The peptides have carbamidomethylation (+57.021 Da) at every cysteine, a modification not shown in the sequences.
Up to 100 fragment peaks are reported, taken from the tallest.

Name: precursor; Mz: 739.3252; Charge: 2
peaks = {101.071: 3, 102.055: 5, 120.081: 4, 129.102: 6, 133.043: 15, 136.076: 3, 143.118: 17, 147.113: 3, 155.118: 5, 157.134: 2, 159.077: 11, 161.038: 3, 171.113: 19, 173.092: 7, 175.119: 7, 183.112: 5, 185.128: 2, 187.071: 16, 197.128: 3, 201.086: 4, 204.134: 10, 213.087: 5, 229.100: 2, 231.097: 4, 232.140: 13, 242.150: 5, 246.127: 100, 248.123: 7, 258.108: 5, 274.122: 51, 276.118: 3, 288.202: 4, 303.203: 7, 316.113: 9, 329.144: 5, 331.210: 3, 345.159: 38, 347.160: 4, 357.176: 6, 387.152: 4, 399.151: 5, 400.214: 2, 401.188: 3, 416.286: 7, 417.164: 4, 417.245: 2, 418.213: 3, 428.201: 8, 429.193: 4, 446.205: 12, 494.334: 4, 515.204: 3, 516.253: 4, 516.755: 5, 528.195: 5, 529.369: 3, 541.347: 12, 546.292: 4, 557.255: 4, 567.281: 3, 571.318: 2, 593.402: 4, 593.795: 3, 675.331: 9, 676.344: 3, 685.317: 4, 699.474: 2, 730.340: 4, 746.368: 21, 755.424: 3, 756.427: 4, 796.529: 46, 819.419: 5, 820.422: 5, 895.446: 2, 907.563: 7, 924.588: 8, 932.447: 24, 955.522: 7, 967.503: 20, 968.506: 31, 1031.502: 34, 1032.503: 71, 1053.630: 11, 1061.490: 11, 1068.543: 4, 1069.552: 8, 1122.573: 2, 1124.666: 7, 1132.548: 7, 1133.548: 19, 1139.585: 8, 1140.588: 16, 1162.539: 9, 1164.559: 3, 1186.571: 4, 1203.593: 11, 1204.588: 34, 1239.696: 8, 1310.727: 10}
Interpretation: DAETEWAEEELR - 0.90
Chemical formula: C62H92N16O26
Theoretical neutral mass: 1476.6369 Da
Mass error: -0.7 ppm
Matched intensity: 14%
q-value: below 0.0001
Observed mass: 1476.636 Da
Ions assigned:
102.055,immonium E
159.077,a(2)
175.119,y(1)
187.071,b(2)
288.202,y(2)
316.113,b(3)
399.151,b(4)-H2O
417.164,b(4)
417.245,y(3)
528.195,b(5)-H2O
546.292,y(4)
675.331,y(5)
746.368,y(6)
932.447,y(7)
1061.490,y(8)
1162.539,y(9)
Probable co-eluting peptide: CIATPDM(ox)MPLVGR (2+), giving y(2) 232.140, b(2) 274.122, y(3) 331.210, b(3) 345.159, b(4) 446.205, y(5) 541.347, y(7) 819.419, y(9) 1031.502, y(10) 1132.548, y(11) 1203.593

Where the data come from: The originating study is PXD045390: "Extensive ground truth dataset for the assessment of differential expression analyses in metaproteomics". The proteins underwent trypsin digestion. Acquisition details: instrument Orbitrap Exploris 480, fragmentation HCD.